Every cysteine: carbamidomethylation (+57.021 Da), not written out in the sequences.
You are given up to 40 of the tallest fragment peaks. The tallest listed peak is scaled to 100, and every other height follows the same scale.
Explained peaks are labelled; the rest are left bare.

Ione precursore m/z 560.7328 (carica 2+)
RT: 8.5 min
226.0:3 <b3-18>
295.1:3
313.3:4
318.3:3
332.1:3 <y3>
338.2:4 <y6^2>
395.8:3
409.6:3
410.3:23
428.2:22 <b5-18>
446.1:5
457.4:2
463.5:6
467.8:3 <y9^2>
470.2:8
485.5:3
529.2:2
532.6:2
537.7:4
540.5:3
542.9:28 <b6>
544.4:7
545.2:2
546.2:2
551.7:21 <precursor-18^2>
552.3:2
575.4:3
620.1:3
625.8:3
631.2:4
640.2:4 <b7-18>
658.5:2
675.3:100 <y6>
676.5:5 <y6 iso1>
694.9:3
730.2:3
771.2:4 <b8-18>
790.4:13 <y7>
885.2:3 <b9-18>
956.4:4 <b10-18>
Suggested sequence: EGGSDPDMNAK, 0.99
Backbone bonds with an ion: 5 of 10
Neutral mass: 1119.451 Da
Residues whose order the peaks leave open: E1-G2, G3-S4, D7-M8, N9-K11

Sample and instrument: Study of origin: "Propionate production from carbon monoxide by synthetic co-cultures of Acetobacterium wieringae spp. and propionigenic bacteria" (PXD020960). Species in the dataset: Acetobacterium wieringae and Anaerotignum neopropionicum DSM 3847. The study asks how a synthetic co-culture of the carboxydotrophic acetogen Acetobacterium wieringae strain JM and the propionigenic Anaerotignum neopropionicum converts carbon monoxide into propionate. Co-cultures grown on CO with acetate were sampled for proteomics at the acetogenic phase (day 4) and at later propionigenic phases (days 11 and 15); gel lanes were cut into slices and measured separately. Protein cleavage by trypsin. Fragmentation: CID; instrument: LTQ Orbitrap. Fragment m/z values are accurate only to about 0.5.